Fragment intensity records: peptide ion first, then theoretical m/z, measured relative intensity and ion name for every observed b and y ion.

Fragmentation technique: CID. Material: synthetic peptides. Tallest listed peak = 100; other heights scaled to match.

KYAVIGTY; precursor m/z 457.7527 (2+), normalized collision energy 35
182.081 54 y1
283.129 14 y2
292.166 7 b2
340.150 57 y3
363.203 9 b3
367.216 11 b7++
462.271 29 b4
552.303 10 y5
575.355 100 b5
623.340 6 y6
632.377 12 b6
733.424 83 b7

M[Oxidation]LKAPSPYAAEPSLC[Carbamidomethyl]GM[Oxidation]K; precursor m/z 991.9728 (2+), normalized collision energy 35
389.222 12 b3
460.259 35 b4
644.344 12 b6
762.347 6 y14++
797.866 12 y15++
808.369 71 y7
861.913 18 y16++
904.460 6 b8
918.920 6 b17++
937.412 24 y8
975.497 18 b9
1008.449 12 y9
1046.534 12 b10
1079.486 18 y10
1175.577 47 b11
1339.602 29 y12
1523.687 100 y14
1594.724 35 y15

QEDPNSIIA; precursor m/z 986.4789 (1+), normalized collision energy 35
584.231 2 b5
614.351 14 y6
671.263 3 b6
729.378 6 y7
784.347 100 b7
897.431 87 b8

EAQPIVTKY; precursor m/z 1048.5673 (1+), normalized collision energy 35
310.176 13 y2
329.146 6 b3
411.224 34 y3
426.198 1 b4
510.292 33 y4
539.282 69 b5
623.376 1 y5
638.351 66 b6
720.429 100 y6
739.398 49 b7
848.488 5 y7
867.493 55 b8
919.525 13 y8

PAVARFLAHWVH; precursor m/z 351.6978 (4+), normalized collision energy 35
156.077 11 y1
169.097 4 b2
221.116 1 y3++
255.145 2 y2
268.166 6 b3
289.645 8 y4++
321.690 25 b6++
325.164 2 y5++
378.232 4 b7++
379.542 4 y9+++
383.882 5 b10+++
412.565 45 y10+++
413.750 19 b8++
416.905 1 b11+++
436.244 100 y11+++
441.224 13 y3
455.240 2 y7++
482.280 7 b9++
568.809 6 y9++
578.283 2 y4

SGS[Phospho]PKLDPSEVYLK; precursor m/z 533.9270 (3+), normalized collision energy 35
260.197 4 y2
261.668 1 y4++
312.059 6 b3
325.649 2 b6++
369.705 2 y6++
383.163 42 b7++
409.112 23 b4
418.232 100 y7++
423.260 20 y3
431.689 15 b8++
475.205 35 b9++
522.329 71 y4
589.260 7 b11++
596.335 2 y10++
644.861 19 y11++
650.291 8 b6
651.371 40 y5
670.792 6 b12++
727.334 5 b13++
728.360 8 y12++
738.403 16 y6
756.871 2 y13++
765.318 54 b7
835.456 11 y7
862.371 3 b8
949.403 2 b9
1078.445 5 b10

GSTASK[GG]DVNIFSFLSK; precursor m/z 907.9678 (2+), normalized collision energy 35
317.146 3 b4
347.229 8 y3
404.178 4 b5
430.709 19 b8++
478.266 2 y8++
494.297 22 y4
544.273 8 b10++
581.329 55 y5
585.314 8 y10++
617.807 15 b11++
646.315 22 b6
661.323 9 b12++
706.383 23 y11++
728.398 100 y6
734.857 11 b13++
749.899 54 y12++
761.342 28 b7
785.417 43 y13++
791.399 9 b14++
834.915 21 b15++
835.941 32 y14++
841.482 45 y7
860.411 39 b8
879.457 66 y15++
955.525 89 y8
974.454 15 b9
1054.593 39 y9
1087.538 42 b10
1169.620 92 y10
1234.606 29 b11
1321.638 10 b12
1411.758 23 y11
1468.707 15 b13
1498.790 21 y12
1569.827 4 y13
1581.791 13 b14
1668.823 20 b15
1670.875 2 y14

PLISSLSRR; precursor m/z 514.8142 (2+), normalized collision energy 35
175.119 84 y1
211.144 100 b2
309.688 6 y5++
324.228 42 b3
331.220 6 y2
353.204 14 y6++
409.746 62 y7++
411.260 14 b4
418.252 18 y3
427.758 10 b8++
466.288 36 y8++
498.292 34 b5
531.336 18 y4
611.376 8 b6
618.368 18 y5
698.408 6 b7
705.400 34 y6
818.484 22 y7
854.509 74 b8
931.568 4 y8

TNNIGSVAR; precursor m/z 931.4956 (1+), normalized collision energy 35
330.141 52 b3
345.224 16 y3
432.257 16 y4
443.225 33 b4
489.278 49 y5
500.246 8 b5
587.278 8 b6
602.362 100 y6
686.347 39 b7
716.405 80 y7
757.384 18 b8
830.448 52 y8